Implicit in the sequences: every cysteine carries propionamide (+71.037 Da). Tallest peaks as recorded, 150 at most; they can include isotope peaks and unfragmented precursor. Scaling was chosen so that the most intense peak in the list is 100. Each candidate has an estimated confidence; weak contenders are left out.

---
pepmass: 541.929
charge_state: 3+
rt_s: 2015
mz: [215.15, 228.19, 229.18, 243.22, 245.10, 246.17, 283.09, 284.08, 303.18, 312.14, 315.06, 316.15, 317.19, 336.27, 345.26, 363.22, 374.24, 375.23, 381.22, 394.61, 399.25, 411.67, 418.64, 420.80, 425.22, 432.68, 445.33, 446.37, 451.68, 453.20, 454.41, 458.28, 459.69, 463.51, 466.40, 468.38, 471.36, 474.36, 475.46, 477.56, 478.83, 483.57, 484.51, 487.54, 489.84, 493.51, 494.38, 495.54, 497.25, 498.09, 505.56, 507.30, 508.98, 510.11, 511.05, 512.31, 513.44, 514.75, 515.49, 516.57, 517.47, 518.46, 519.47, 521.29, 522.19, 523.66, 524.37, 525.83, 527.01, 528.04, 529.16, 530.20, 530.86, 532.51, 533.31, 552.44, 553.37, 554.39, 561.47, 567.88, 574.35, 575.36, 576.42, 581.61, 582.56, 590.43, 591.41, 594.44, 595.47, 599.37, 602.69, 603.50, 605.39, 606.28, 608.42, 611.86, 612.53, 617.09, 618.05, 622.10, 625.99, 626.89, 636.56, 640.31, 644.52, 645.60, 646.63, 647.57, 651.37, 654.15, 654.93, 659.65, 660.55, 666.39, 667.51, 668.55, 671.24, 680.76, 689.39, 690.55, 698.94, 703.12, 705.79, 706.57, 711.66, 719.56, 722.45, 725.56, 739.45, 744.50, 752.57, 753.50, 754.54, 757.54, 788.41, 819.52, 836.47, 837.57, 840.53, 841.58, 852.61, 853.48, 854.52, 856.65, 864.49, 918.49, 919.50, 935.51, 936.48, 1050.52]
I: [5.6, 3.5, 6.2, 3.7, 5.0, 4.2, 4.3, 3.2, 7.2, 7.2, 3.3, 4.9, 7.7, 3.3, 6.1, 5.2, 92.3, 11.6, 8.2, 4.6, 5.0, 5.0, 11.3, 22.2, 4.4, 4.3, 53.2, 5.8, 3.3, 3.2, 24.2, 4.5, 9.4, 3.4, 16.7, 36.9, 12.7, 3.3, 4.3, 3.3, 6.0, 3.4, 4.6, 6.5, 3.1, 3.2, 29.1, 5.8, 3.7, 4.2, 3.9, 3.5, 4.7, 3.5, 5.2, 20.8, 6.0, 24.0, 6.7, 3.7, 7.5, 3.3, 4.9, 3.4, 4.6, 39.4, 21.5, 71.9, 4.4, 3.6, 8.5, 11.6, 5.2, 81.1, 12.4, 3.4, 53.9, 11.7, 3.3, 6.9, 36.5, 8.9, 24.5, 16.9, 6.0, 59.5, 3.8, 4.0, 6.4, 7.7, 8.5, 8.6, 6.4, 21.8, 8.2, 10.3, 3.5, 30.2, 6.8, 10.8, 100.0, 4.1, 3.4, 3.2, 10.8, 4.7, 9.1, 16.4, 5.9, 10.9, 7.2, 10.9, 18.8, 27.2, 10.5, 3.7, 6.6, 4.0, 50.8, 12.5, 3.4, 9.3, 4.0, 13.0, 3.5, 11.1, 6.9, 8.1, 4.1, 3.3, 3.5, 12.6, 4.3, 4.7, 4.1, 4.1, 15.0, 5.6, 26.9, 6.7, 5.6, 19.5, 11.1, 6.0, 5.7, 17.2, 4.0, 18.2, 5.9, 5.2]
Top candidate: ADIGHDINVDEAGAAR (almost certain, 99%)
Calculated mass: 1622.7649 Da
Observed mass: 1622.765 Da
Stretches of unproven order: A1-D2, I3-H5, D6-I7
Annotated peaks:
y3: 317.19
y4: 374.24
y4 13C: 375.23
y5: 445.33
y5 13C: 446.37
b9^2: 468.38
b5: 494.38
b5 13C: 495.54
b10^2: 525.83
y6: 574.35
y6 13C: 575.36
b11^2: 590.43
b12-18^2: 617.09
b12^2: 625.99
y7: 689.39
y7 13C: 690.55
y14^2: 719.56
b7: 722.45
b15^2: 725.56
y8: 788.41
b8: 836.47
b8 13C: 837.57
b9: 935.51
b9 13C: 936.48
b10: 1050.52

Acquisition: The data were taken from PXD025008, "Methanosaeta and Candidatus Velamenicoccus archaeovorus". The sample: run type: fraction series; organism: Methanosaeta and Candidatus Velamenicoccus archaeovorus (enrichment culture); material: cells; medium: methanogenic medium with limonene as carbon source; extract: 10 000 S pellet (10kS cells); fraction: gel slice 02. enzyme=trypsin. Run on LTQ Orbitrap Velos, fragmented with CID. The fragment scans are low resolution (about ±0.5 m/z).